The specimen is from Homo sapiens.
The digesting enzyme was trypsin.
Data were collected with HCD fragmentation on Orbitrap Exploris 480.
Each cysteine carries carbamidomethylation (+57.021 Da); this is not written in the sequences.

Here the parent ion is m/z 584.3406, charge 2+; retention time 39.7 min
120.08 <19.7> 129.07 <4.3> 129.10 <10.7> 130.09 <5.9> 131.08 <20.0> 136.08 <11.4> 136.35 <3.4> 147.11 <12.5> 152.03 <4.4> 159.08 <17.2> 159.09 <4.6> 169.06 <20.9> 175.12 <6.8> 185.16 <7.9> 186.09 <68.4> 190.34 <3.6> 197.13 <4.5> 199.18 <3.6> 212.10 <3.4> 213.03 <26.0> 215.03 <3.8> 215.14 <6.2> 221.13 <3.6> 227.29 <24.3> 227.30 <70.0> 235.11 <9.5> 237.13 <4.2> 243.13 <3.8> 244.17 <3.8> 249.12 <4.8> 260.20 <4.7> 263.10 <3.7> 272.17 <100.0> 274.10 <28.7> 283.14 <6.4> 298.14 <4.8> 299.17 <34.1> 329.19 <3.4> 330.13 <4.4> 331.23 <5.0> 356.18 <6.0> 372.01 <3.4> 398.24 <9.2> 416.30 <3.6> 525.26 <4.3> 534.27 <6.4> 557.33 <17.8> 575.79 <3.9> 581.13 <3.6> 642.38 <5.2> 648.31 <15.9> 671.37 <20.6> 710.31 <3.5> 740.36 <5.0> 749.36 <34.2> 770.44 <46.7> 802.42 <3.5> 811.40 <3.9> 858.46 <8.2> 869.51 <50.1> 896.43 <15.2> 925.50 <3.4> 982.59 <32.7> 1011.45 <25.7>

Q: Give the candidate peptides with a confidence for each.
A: GQLVVNPEALK
Match confidence: 0.99
Also possible: n/a

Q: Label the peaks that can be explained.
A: 147.11 is y1 | 260.20 is y2 | 331.23 is y3 | 557.33 is y5 | 671.37 is y6 | 770.44 is y7 | 869.51 is y8 | 982.59 is y9 | 186.09 is b2 | 299.17 is b3 | 398.24 is b4 | 129.10 is y1-H2O | 130.09 is y1-NH3 | 169.06 is b2-NH3 | 298.14 is internal PEA
Likely co-fragmented peptide: SADFTNFDPR, 2+, precursor 585.27. Ions: 159.08 is b2 | 175.12 is y1 | 272.17 is y2 | 274.10 is b3 | 534.27 is y4 | 648.31 is y5 | 749.36 is y6 | 896.43 is y7 | 1011.45 is y8